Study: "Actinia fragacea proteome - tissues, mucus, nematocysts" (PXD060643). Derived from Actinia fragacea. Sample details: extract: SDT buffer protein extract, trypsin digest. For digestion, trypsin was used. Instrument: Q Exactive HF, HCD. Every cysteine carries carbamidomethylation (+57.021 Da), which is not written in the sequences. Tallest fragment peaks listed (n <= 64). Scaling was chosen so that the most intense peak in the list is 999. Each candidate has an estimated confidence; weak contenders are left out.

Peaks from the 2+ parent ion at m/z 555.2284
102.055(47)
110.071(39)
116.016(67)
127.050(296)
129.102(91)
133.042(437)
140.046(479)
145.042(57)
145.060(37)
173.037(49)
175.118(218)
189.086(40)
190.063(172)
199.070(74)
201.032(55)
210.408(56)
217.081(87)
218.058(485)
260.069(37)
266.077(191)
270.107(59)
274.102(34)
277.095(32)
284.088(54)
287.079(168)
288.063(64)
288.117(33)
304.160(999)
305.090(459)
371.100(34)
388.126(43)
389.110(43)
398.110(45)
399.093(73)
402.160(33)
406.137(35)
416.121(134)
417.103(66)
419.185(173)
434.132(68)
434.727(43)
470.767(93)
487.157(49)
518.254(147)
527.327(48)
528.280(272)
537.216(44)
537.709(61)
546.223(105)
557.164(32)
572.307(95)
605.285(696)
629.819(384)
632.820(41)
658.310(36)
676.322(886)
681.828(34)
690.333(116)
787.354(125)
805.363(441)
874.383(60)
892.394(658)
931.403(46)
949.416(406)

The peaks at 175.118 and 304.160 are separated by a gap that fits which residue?
Difference 129.042, in line with glutamate (E) (residue mass 129.043).

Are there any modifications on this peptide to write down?
None.

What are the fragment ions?
102.055 (imm. E), 127.050 (int. GS-H2O), 133.042 (a1), 145.060 (int. GS), 175.118 (y1), 189.086 (int. SE-CO), 190.063 (a2), 199.070 (int. SE-H2O), 217.081 (int. SE), 218.058 (b2), 270.107 (int. SEA-H2O), 274.102 (int. GSE), 277.095 (a3), 287.079 (b3-H2O), 288.117 (int. SEA), 304.160 (y2), 305.090 (b3), 402.160 (y3-NH3), 406.137 (a4), 416.121 (b4-H2O), 419.185 (y3), 434.132 (b4), 487.157 (b5-H2O), 518.254 (y4), 546.223 (precursor-H2O^2), 605.285 (y5), 658.310 (y6-H2O), 676.322 (y6), 787.354 (y7-H2O), 805.363 (y7), 874.383 (y8-H2O), 892.394 (y8), 931.403 (y9-H2O), 949.416 (y9)

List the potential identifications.
CGSEASVDER [99%]

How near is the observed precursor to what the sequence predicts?
The calculated m/z equals 555.2300; accordingly, the error equals -2.9 ppm.

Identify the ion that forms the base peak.
Identity of m/z 304.160: y2 - the last 2 residues (ER), charge 1+.

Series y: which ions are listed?
y1, y2, y3, y4, y5, y6, y7, y8 and y9.